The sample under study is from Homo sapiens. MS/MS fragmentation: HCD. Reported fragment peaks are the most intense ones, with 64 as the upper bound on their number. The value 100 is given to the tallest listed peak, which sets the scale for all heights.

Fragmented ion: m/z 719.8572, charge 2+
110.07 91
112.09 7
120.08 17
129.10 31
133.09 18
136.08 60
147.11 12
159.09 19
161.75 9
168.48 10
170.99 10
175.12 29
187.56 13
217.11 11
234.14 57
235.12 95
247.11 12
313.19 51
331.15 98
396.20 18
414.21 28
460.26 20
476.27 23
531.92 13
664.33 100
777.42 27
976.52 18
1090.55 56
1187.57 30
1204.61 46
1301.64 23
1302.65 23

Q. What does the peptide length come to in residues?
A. 13 residues in total.

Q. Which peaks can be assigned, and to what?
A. 110.07 H immonium; 112.09 R-NH3 immonium; 175.12 y1; 217.11 b2-H2O; 235.12 b2; 313.19 int. AQL; 331.15 b3-H2O; 476.27 y4; 664.33 y6; 777.42 y7; 976.52 y9; 1090.55 y10; 1187.57 y11-NH3; 1204.61 y11; 1301.64 y12; 1302.65 y12 isotope

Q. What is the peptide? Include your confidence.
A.
- HPNNAQLGMAVMR 99%

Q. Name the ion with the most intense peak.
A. Ion: y6. m/z: 664.33. Corresponds to the last 6 residues (GMAVMR), charge 1+.